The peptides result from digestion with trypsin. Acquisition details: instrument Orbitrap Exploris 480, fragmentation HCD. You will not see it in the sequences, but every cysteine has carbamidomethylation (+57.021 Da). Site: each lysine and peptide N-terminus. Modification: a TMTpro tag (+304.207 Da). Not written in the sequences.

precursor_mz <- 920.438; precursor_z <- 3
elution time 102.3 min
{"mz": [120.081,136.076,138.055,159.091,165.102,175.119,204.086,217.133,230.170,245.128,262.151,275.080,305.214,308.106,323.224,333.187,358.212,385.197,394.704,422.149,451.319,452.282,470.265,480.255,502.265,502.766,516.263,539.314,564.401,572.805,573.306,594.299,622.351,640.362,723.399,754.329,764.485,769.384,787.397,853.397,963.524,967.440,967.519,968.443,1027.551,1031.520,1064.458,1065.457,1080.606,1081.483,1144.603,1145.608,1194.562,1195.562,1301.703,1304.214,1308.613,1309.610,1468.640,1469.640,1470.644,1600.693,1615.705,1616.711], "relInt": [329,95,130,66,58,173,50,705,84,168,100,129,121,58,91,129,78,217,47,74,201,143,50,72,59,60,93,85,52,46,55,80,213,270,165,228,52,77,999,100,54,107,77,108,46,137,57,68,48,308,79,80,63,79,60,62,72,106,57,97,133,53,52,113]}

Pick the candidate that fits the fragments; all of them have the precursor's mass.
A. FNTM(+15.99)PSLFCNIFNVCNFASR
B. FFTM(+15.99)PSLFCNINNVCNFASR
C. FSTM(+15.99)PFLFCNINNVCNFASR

The answer is C, FSTM(+15.99)PFLFCNINNVCNFASR.

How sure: 0.99
Explained peaks: 787.397 -> b4+, 217.133 -> PF-CO internal, 120.081 -> immonium F, 1081.483 -> y9+, 640.362 -> b3+, 754.329 -> y6+, 622.351 -> b3-H2O+, 175.119 -> y1+, 245.128 -> PF internal, 723.399 -> b4-CH4SO+, 452.282 -> b1+, 1031.520 -> b6+, 1470.644 -> y12+ 2nd isotope, 275.080 -> CN internal, 333.187 -> y3+, 305.214 -> whole tag, 968.443 -> y8+ isotope, 967.440 -> y8+, 1309.610 -> y11+ isotope, 262.151 -> y2+, 853.397 -> y7+, 1469.640 -> y12+ isotope, 539.314 -> b2+, 1145.608 -> b7+ isotope, 594.299 -> y5+, 1144.603 -> b7+, 1195.562 -> y10+ isotope, 358.212 -> PFL internal, 769.384 -> b4-H2O+, 967.519 -> b6-CH4SO+, 422.149 -> FCN internal, 1308.613 -> y11+, 480.255 -> y4+, 1065.457 -> y9-NH3+ isotope, 1194.562 -> y10+, 308.106 -> FC internal, 1468.640 -> y12+, 1064.458 -> y9-NH3+, 1615.705 -> y13+, 1080.606 -> b7-CH4SO+